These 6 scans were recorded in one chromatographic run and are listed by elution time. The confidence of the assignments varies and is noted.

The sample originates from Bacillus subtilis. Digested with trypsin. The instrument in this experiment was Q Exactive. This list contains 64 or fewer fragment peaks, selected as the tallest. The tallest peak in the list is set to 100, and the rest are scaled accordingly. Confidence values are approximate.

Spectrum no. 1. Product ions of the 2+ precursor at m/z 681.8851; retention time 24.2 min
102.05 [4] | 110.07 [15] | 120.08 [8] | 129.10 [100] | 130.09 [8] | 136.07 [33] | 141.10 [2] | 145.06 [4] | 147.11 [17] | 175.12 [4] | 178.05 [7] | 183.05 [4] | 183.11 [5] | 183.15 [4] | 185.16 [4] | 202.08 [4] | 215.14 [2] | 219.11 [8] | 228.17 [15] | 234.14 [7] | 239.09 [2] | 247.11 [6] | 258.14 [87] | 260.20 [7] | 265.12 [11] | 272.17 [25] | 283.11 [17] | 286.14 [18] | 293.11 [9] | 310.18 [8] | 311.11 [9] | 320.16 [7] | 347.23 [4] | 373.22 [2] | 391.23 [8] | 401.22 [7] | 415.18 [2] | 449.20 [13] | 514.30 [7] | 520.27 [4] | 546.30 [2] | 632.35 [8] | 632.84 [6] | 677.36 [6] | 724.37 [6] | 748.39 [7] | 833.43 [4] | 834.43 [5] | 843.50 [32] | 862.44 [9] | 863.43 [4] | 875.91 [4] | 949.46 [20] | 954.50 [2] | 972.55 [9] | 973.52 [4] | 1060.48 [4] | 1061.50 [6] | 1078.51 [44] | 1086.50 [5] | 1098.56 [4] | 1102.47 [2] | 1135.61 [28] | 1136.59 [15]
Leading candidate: VKYEPANTLLSK
Reliability: 99%
Modified residues: none | Molecular formula: C62H103N15O19 | Organism: Bacillus subtilis
Fragment matches:
102.05 imm. E
129.10 y(1)-H2O
130.09 y(1)-NH3
136.07 imm. Y
147.11 y(1)
228.17 b(2)
234.14 y(2)
347.23 y(3)
373.22 b(3)-H2O
391.23 b(3)
520.27 b(4)
632.35 y(11)^2+
843.50 y(8)
972.55 y(9)
1135.61 y(10)

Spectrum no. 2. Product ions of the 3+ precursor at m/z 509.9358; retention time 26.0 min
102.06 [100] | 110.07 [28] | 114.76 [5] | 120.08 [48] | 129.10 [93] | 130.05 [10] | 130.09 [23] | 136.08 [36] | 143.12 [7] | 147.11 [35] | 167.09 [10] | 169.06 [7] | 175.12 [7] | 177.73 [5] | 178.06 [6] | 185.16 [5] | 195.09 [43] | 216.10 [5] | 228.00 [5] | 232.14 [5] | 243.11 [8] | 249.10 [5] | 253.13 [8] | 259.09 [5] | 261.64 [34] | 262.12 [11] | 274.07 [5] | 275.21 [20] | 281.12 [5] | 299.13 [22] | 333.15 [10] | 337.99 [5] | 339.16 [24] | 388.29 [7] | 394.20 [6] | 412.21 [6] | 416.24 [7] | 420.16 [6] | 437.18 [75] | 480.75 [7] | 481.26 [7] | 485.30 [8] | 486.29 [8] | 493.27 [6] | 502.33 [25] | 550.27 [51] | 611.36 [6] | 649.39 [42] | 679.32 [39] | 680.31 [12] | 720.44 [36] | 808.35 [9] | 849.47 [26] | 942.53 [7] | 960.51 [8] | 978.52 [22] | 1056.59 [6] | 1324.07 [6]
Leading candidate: GHANGLEQ(+0.98)AFNLKK
Reliability: 99%
Modified residues: deamidation on Q8 | Molecular formula: C67H106N20O21 | Organism: Bacillus subtilis
Fragment matches:
102.06 imm. E
110.07 imm. H
120.08 imm. F
129.10 y(1)-H2O
130.09 y(1)-NH3
147.11 y(1)
167.09 a(2)
195.09 b(2)
243.11 int(ANG)
259.09 int(EQ(+0.98))
275.21 y(2)
333.15 int(AFN)
388.29 y(3)
420.16 b(5)-NH3
437.18 b(5)
480.75 y(8)-H2O^2+
485.30 y(4)-NH3
502.33 y(4)
550.27 b(6)
649.39 y(5)
679.32 b(7)
720.44 y(6)
808.35 b(8)
849.47 y(7)
960.51 y(8)-H2O
978.52 y(8)

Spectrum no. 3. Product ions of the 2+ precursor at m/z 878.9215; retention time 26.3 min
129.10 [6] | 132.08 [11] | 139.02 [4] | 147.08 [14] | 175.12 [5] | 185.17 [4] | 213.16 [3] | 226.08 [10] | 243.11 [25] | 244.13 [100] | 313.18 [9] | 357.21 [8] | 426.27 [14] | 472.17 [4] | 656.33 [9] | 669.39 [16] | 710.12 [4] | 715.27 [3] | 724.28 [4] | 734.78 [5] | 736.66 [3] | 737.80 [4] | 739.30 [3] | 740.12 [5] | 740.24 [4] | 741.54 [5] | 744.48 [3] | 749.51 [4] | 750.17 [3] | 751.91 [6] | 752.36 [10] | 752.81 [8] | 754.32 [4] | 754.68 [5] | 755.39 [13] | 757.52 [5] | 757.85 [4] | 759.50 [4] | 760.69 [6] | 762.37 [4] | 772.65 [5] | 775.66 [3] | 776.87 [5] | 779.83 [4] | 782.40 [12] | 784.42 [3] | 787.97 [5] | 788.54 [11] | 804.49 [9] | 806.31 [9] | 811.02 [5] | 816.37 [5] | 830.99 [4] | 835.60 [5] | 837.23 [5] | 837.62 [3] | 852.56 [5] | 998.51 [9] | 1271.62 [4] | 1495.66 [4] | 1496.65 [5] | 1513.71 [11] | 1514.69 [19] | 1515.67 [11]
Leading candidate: NQGGDSSIVDDPSKLPQ
Reliability: 99%
Modified residues: none | Molecular formula: C72H117N21O30 | Organism: Bacillus subtilis
Fragment matches:
147.08 y(1)
226.08 b(2)-NH3
243.11 b(2)
244.13 y(2)
357.21 y(3)
426.27 int(PSKL)
472.17 b(5)
669.39 y(6)
784.42 y(7)
998.51 y(9)
1513.71 b(15)

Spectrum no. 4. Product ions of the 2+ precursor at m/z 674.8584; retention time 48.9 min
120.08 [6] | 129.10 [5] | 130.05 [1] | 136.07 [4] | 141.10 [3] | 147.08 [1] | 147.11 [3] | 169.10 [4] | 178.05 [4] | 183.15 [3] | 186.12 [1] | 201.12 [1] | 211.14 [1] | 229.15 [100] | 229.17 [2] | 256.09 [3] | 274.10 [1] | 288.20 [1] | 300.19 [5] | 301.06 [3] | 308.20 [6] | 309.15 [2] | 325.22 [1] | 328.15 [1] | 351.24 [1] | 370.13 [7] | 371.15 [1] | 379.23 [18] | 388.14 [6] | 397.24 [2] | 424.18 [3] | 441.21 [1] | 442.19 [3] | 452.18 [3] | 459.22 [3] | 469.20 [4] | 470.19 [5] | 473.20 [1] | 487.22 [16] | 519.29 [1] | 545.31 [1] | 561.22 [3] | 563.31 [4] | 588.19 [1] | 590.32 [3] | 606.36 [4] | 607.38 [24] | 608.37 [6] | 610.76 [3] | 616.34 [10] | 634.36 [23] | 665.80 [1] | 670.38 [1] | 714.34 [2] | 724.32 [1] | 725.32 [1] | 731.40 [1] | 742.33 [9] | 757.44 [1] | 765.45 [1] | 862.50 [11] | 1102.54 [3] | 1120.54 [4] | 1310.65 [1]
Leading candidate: DGTNVPGTPPLAPL
Reliability: 99%
Modified residues: none | Molecular formula: C60H97N15O20 | Organism: Bacillus subtilis
Fragment matches:
141.10 int(AP-CO)
169.10 int(AP)
211.14 y(2)-H2O
229.15 y(2)
256.09 b(3)-H2O
274.10 b(3)
300.19 y(3)
308.20 int(PPL)
370.13 b(4)-H2O
379.23 int(PPLA)
388.14 b(4)
459.22 a(5)
469.20 b(5)-H2O
470.19 b(5)-NH3
487.22 b(5)
563.31 int(PGTPPL)
607.38 y(6)
724.32 b(8)-H2O
725.32 b(8)-NH3
742.33 b(8)
765.45 y(8)
862.50 y(9)
1102.54 b(12)-H2O
1120.54 b(12)

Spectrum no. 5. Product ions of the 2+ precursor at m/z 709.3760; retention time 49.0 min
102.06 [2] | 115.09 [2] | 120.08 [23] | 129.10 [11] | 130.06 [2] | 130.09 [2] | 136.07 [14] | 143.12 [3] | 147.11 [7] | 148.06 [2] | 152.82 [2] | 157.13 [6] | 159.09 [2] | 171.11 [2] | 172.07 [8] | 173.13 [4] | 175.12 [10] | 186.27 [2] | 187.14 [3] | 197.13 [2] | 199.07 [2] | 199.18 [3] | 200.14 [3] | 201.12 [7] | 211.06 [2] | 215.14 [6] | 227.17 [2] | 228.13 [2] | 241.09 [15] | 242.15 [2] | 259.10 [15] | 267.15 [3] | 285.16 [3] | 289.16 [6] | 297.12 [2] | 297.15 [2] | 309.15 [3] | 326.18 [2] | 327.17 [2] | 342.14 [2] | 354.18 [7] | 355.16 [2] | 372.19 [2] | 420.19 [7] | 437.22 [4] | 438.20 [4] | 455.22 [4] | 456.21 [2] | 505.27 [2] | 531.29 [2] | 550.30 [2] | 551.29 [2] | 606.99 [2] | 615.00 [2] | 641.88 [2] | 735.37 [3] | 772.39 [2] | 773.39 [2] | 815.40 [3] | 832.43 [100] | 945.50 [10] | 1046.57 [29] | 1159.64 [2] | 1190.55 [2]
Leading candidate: GNSITIPGFLENR
Reliability: 99%
Modified residues: none | Molecular formula: C62H100N18O20 | Organism: Bacillus subtilis
Fragment matches:
102.06 imm. E
120.08 imm. F
172.07 b(2)
173.13 int(SI-CO)
175.12 y(1)
187.14 int(IT-CO)
197.13 int(IT-H2O)
201.12 int(SI)
215.14 int(IT)
241.09 b(3)-H2O
259.10 b(3)
289.16 y(2)
354.18 b(4)-H2O
355.16 b(4)-NH3
372.19 b(4)
455.22 b(5)-H2O
456.21 b(5)-NH3
531.29 y(4)
735.37 y(6)
815.40 y(7)-NH3
832.43 y(7)
945.50 y(8)
1046.57 y(9)
1159.64 y(10)

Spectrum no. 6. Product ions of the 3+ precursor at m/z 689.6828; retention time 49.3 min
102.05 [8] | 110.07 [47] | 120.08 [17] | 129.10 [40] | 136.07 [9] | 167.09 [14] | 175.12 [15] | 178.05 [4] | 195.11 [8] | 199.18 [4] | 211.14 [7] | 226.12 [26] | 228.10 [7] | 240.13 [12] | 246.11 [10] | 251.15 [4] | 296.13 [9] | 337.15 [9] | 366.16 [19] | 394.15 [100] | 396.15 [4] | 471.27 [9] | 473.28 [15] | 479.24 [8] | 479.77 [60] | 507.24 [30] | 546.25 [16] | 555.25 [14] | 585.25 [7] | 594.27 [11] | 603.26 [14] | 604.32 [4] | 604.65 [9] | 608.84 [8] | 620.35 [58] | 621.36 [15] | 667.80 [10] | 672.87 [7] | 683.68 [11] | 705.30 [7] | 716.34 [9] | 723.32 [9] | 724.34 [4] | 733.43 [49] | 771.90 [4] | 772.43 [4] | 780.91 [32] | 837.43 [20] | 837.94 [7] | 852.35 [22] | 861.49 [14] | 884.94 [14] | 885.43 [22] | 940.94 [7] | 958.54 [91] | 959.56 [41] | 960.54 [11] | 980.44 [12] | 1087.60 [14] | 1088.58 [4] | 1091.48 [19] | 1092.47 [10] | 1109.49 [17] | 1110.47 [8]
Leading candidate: C(+39.99)IHLSEEKEPQIFNAIR
Reliability: 70%
Fragment matches:
102.05 imm. E
110.07 imm. H
120.08 imm. F
175.12 y(1)
226.12 int(PQ)
251.15 int(IH)
366.16 a(3)
394.15 b(3)
471.27 y(8)-NH3^2+
473.28 y(4)
479.24 a(4)
479.77 y(8)^2+
507.24 b(4)
546.25 b(9)-H2O^2+
555.25 b(9)^2+
594.27 b(5)
620.35 y(5)
667.80 b(11)^2+
672.87 y(11)^2+
683.68 precursor-H2O^3+
705.30 b(6)-H2O
723.32 b(6)
724.34 b(12)^2+
733.43 y(6)
771.90 y(13)-H2O^2+
780.91 y(13)^2+
837.43 y(14)^2+
852.35 b(7)
861.49 y(7)
958.54 y(8)
980.44 b(8)
1091.48 b(9)-H2O
1092.47 b(9)-NH3
1109.49 b(9)